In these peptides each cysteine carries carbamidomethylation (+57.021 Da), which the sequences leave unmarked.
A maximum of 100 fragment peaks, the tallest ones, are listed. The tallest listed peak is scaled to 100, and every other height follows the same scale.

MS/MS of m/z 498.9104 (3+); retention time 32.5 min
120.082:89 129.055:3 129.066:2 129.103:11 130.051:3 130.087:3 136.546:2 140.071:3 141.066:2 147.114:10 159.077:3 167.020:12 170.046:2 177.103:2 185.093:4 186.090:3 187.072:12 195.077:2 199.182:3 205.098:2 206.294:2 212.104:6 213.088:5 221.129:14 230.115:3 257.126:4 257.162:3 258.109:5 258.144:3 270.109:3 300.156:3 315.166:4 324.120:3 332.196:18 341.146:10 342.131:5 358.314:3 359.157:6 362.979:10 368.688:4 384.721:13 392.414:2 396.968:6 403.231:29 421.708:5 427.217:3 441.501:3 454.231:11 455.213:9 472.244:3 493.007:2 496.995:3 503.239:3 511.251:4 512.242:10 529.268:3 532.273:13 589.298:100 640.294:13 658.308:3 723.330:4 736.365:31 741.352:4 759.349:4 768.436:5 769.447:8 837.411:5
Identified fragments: {"F immonium": 120.082, "AG internal": 129.066, "y1-H2O": 129.103, "y1-NH3": 130.087, "y1": 147.114, "GE-CO internal": 159.077, "FG-CO internal": 177.103, "GQ internal": 186.090, "GE internal": 187.072, "FG internal": 205.098, "b2-H2O": 212.104, "b2-NH3": 213.088, "b2": 230.115, "AGQ internal": 257.126, "y2-H2O": 257.162, "GEA internal": 258.109, "y2-NH3": 258.144, "ELG internal": 300.156, "y3-NH3": 315.166, "y3": 332.196, "b3-H2O": 341.146, "b3-NH3": 342.131, "b3": 359.157, "y7++": 368.688, "y4": 403.231, "b4-H2O": 454.231, "b4-NH3": 455.213, "b4": 472.244, "y10-H2O++": 503.239, "b5-H2O": 511.251, "y10++": 512.242, "b5": 529.268, "y5": 532.273, "y6": 589.298, "b6-H2O": 640.294, "b6": 658.308, "y7": 736.365, "b7-H2O": 741.352, "b7": 759.349, "y8": 837.411}
Ranking:
* QTELGETFGEAGQK, 99%
Modifications: none
Molecular formula: C63H99N17O25
Theoretical neutral mass: 1493.6998 Da
Precursor error: +6.4 ppm
Intensity explained: 78%
Bond coverage: 11 of 13
Stretches of unproven order: Q1-T2, G12-Q13

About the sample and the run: Sample origin: Homo sapiens. The digestion used trypsin. Fragmented by HCD.